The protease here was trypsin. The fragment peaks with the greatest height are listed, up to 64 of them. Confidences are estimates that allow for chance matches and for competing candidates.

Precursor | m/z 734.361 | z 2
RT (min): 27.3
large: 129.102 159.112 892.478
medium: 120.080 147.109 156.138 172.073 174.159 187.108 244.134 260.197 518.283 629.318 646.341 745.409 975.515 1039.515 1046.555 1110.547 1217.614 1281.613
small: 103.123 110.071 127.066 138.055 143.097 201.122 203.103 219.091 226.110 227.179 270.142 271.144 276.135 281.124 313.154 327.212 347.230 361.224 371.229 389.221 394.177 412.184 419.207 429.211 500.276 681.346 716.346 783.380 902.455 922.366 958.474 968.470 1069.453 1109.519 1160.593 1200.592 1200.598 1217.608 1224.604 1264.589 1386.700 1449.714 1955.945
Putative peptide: SVGNAM[Oxidation]FVQEELK, firm
Molecular formula: C63H102N16O22S | Theoretical neutral mass: 1466.7075 Da | Backbone bonds with an ion: 9 of 12 | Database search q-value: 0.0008 | Observed mass: 1466.707 Da | Peptide ends: one end was not made by the enzyme | Stretches of unproven order: S1-V2, L12-K13
Marked peaks:
120.08 → imm(F)
129.10 → y1-H2O
159.11 → a2
172.07 → internal GN
187.11 → b2
260.20 → y2
371.23 → y3-H2O
394.18 → internal M[Oxidation]FV
412.18 → b5-NH3
429.21 → b5
500.28 → y4-H2O
518.28 → y4
629.32 → y5-NH3
646.34 → y5
745.41 → y6
892.48 → y7
975.52 → y8-CH4SO
1039.52 → y8
1046.56 → y9-CH4SO
1110.55 → y9
1160.59 → y10-CH4SO
1217.61 → y11-CH4SO
1224.60 → y10
1264.59 → y11-NH3
1281.61 → y11